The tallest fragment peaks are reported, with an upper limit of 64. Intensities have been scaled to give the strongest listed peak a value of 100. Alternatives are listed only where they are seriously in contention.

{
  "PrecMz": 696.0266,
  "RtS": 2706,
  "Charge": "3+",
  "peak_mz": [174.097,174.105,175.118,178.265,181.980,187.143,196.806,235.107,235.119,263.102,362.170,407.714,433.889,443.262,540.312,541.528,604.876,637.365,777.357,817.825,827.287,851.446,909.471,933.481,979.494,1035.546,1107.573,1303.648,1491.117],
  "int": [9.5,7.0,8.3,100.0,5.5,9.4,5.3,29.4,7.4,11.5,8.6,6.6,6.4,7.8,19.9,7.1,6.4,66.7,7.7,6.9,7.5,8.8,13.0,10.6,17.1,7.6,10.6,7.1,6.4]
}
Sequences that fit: {"DFVAPHLAQPTGSQPPPAGAK": 0.90}
Bond coverage: 8 of 20; Protein: FAST kinase domain-containing protein 4 (TBRG4, A0A8I5NTF4); Location: 555-575; Neutral mass: 2085.058 Da; Order taken from the database: D1-F2, A4-A8, P10-T11, G12-Q14, P17-K21
Marked peaks: 235.11 is a2; 235.12 is internal PH; 263.10 is b2; 362.17 is b3; 443.26 is y5; 540.31 is y6; 637.37 is y7; 851.45 is b8; 909.47 is y10; 979.49 is b9; 1107.57 is y12; 1303.65 is b13-H2O

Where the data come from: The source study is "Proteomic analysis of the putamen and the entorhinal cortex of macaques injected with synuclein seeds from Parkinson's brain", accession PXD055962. Baboons were injected in the striatum with small or large alpha-synuclein proteopathic seeds purified from Parkinson's disease brains to study prion-like spreading in primates. Proteomics of the putamen (local) and entorhinal cortex (distant) was performed to assess temporal and spatial responses to seed injection. Digestion of the proteins employed trypsin. Mass spectrometer Orbitrap Fusion Lumos, fragmentation HCD.